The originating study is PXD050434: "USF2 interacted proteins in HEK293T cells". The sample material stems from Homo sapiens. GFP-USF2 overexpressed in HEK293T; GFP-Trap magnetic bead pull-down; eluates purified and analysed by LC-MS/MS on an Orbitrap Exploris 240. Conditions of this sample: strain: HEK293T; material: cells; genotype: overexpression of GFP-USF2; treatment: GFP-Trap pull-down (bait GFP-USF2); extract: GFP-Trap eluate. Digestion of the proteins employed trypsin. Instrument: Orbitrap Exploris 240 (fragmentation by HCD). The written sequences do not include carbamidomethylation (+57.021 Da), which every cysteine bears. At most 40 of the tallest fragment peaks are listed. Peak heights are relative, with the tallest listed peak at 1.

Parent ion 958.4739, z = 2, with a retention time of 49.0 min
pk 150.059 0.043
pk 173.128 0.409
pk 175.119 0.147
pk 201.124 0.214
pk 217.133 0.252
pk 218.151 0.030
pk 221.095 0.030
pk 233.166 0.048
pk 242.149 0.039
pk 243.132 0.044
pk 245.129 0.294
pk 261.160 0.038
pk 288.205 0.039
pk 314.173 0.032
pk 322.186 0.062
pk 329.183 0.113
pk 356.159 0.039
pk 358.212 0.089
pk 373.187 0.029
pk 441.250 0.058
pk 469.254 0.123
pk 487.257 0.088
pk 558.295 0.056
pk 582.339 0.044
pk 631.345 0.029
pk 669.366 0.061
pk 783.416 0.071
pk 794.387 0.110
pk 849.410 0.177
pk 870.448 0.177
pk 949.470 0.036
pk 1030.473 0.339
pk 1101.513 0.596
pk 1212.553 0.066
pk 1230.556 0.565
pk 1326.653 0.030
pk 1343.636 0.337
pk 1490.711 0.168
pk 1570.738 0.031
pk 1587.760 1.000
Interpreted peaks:
175.119,y1
322.186,y2
469.254,y3
582.339,y4
669.366,y5
783.416,y6
870.448,y7
1030.473,y8
1101.513,y9
1230.556,y10
1343.636,y11
1490.711,y12
1587.760,y13
794.387,y13(2+)
201.124,b2
329.183,b3
1212.553,y10-H2O
1570.738,y13-NH3
849.410,y14-H2O(2+)
173.128,a2
949.470,p-H2O(2+)
217.133,int. PF-CO
233.166,int. FL-CO
242.149,int. LQ
243.132,int. LE
245.129,int. PF
261.160,int. FL
314.173,int. LEA
358.212,int. PFL
373.187,int. QPF
487.257,int. PFLE
558.295,int. PFLEA
Sequences that fit: {"SLQPFLEACSNSLFFR": "near certain"}
Modifications: only the fixed ones
Calculated monoisotopic mass: 1914.9298 Da
Mass error: +1.8 ppm
Intensity explained: 95%
Bond coverage: 14 of 15
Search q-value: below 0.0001
Protein match: Coiled-coil domain-containing protein 138 (CCDC138, Q96M89)
Protein positions: 566-581
Protein's organism: Homo sapiens
Measured neutral mass: 1914.933 Da